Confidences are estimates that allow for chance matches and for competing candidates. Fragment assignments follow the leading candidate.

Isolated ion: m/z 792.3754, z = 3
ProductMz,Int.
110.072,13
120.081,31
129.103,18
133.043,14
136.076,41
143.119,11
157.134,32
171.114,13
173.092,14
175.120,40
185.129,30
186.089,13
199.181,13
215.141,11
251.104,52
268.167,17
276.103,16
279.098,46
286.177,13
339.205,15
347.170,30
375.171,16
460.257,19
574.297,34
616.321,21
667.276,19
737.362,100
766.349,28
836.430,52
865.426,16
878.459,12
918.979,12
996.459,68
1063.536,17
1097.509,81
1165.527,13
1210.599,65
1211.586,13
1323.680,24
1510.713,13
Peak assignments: 175.120 = y1 +R, 347.170 = y3 +GD, 460.257 = y4 +L, 574.297 = y5 +N, 737.362 = y6 +Y, 836.430 = y7 +V, 996.459 = y8 +C[+57.0215], 1097.509 = y9 +T, 1210.599 = y10 +L, 1510.713 = y13 +DGQ, 279.098 = b2 +DY, 667.276 = b6, 766.349 = b7 +V, 865.426 = b8 +V, 1165.527 = b11 +DGQ, 251.104 = a2, 143.119 = internal-IG-CO, 171.114 = internal-IG, 186.089 = internal-GQ, 215.141 = internal-LT, 276.103 = internal-GM[+15.9949]A, 375.171 = internal-LTC[+57.0215], 133.043 = C(cam) immonium, 136.076 = Y immonium
Likeliest peptide: DYIGM[+15.9949]AVVDGQLTC[+57.0215]VYNLGDR
Estimated confidence: 99%
Mods: oxidation on M5 and carbamidomethylation on C14
Molecular formula: C101H159N27O35S2
Calculated monoisotopic mass: 2374.0933 Da
Precursor error: +4.6 ppm
Intensity explained: 73%
Bonds covered: 13 of 20
Species: Homo sapiens
Neutral mass: 2374.104 Da
Residues the ladder does not order: D1-Y2, I3-A6, D9-Q11, G19-D20

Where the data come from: The biological material was derived from Homo sapiens. Cells grown 72 h, crosslinked with DTBP, lysed in RIPA, cell bodies washed off, adhesion complexes scraped, acetone-precipitated, in-gel trypsin digested; nanoLC-MS/MS (UltiMate 3000, Q Exactive HF, 60 min gradient), Mascot/Scaffold spectral counting. Experimental condition: material: integrin adhesion complexes from keratinocytes; time: 72 h culture; extract: DTBP-crosslinked integrin adhesion complex isolation, in-gel trypsin digestion. Proteolysis was carried out with trypsin. Analysis was carried out on Q Exactive HF.